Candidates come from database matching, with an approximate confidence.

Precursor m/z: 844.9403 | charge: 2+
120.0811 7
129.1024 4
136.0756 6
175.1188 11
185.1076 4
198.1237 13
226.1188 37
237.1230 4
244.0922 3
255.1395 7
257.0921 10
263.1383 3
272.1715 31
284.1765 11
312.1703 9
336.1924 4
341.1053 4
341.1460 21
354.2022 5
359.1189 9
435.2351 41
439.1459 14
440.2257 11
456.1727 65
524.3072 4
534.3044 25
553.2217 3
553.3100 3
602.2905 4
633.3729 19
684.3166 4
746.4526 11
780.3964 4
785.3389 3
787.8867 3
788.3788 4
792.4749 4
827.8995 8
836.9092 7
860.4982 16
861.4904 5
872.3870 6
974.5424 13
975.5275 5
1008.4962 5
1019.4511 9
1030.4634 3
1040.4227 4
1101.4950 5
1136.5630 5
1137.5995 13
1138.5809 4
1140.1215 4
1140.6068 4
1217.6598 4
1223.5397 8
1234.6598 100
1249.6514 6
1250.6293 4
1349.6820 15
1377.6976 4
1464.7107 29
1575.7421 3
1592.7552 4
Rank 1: (+26)-VWQLQDLSFQTAAR
Est. probability: 40%
Ions assigned: 284.18 = a2; 175.12 = y1; 440.23 = b3; 312.17 = b2; 120.08 = Imm-F; 1249.65 = y11; 1136.56 = y10; 1008.50 = y9; 1377.70 = y12; 780.40 = y7; 553.31 = b4

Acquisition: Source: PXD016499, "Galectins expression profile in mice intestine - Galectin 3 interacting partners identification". Sampled organism(s): Mus musculus. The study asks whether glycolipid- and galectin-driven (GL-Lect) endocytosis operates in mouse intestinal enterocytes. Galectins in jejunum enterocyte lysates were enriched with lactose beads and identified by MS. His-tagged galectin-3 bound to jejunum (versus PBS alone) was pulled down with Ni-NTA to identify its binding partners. Conditions of this sample: strain: C57BL/6; material: jejunum enterocytes. The protease used was trypsin. Fragmentation | HCD.